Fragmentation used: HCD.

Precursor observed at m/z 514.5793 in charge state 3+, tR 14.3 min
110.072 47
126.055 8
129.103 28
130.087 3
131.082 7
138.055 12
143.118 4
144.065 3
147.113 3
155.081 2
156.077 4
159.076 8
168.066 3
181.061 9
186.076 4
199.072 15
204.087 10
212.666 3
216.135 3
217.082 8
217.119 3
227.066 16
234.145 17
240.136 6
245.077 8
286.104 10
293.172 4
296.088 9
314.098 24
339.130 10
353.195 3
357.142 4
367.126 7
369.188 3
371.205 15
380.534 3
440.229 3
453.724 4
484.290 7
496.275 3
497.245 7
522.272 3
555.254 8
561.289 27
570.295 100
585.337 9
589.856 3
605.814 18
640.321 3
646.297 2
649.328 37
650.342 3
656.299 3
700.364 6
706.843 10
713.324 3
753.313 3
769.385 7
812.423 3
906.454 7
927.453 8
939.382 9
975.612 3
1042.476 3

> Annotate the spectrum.
147.113 = y1, 234.145 = y2, 371.205 = y3, 484.290 = y4, 585.337 = y5, 293.172 = y5(2+), 700.364 = y6, 570.295 = y10(2+), 605.814 = y11(2+), 649.328 = y12(2+), 706.843 = y13(2+), 245.077 = b2, 656.299 = b6, 129.103 = y1-18, 130.087 = y1-17, 216.135 = y2-18, 217.119 = y2-17, 353.195 = y3-18, 561.289 = y10-18(2+), 640.321 = y12-18(2+), 227.066 = b2-18, 314.098 = b3-18, 753.313 = b7-18, 939.382 = b9-18, 217.082 = a2, 131.082 = internal-SA-28, 159.076 = internal-SA, 369.188 = internal-PRD, 440.229 = internal-APRD, 555.254 = internal-PRDAD, 110.072 = imm(H)

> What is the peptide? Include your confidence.
EDSAPRDADTLHSK (99%)

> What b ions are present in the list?
b2 and b6.

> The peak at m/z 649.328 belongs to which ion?
That peak, m/z 649.328, is y12(2+): the last 12 residues (SAPRDADTLHSK), charge 2+.